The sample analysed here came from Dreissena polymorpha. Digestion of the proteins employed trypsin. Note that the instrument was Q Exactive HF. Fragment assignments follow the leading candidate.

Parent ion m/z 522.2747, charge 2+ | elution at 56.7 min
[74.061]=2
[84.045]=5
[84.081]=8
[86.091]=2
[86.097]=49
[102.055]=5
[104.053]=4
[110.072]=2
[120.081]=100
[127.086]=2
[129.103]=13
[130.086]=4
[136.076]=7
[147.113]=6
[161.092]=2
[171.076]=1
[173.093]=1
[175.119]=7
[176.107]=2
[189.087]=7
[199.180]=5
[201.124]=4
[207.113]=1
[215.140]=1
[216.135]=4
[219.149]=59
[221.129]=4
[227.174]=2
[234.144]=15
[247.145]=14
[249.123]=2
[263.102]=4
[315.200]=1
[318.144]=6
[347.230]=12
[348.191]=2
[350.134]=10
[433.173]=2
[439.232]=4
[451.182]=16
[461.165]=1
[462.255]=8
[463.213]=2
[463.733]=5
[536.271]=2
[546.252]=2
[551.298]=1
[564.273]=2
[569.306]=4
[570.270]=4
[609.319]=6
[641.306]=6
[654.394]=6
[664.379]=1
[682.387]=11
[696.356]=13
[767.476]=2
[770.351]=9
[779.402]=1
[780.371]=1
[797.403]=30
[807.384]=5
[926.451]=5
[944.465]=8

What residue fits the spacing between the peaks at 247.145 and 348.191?
The interval measures 101.046 and matches threonine (T), residue mass 101.048.

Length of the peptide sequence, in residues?
9 residues in total.

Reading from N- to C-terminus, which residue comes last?
Lysine, K.

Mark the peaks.
147.113,y1
234.144,y2
347.230,y3
462.255,y4
609.319,y5
696.356,y6
797.403,y7
944.465,y8
247.145,b2
348.191,b3
129.103,y1-H2O
130.086,y1-NH3
216.135,y2-H2O
780.371,y7-NH3
463.733,y8-H2O++
219.149,a2
161.092,internal TS-CO
171.076,internal TS-H2O
189.087,internal TS
201.124,internal IS
221.129,internal FT-CO
249.123,internal FT
263.102,internal FD
350.134,internal SFD
451.182,internal TSFD
74.061,imm T
84.081,imm K-NH3
86.097,imm L/I
120.081,imm F

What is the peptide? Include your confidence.
1. VFTSFDISK [0.99]

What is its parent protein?
Integrin alpha third immunoglobulin-like domain-containing protein (DPMN_191444, A0A9D3Y2B4), residues 95 to 103.

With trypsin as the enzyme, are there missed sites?
Missed sites: 0.

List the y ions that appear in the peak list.
y1, y2, y3, y4, y5, y6, y7 and y8.